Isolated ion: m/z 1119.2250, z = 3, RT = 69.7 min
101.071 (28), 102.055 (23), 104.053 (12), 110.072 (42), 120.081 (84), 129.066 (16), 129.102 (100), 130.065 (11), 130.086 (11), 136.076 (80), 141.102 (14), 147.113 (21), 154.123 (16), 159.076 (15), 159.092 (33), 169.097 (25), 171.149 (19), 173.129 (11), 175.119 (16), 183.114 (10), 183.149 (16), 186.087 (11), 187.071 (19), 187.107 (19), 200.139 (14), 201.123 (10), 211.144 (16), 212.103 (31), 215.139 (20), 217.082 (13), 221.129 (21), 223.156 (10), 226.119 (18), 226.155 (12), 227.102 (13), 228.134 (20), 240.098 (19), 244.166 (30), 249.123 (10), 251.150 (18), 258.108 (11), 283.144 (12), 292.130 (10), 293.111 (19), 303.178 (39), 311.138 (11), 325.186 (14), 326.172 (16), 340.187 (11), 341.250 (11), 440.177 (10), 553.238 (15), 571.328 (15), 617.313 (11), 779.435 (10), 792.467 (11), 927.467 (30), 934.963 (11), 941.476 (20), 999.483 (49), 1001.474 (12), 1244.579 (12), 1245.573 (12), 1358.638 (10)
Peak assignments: nothing assigned
Candidate: unassigned

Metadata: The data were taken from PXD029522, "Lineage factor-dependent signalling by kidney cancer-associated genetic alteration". The sample was sourced from Homo sapiens. The peptides result from digestion with trypsin. The peptide ions were fragmented by HCD; the mass spectrometer was Q Exactive.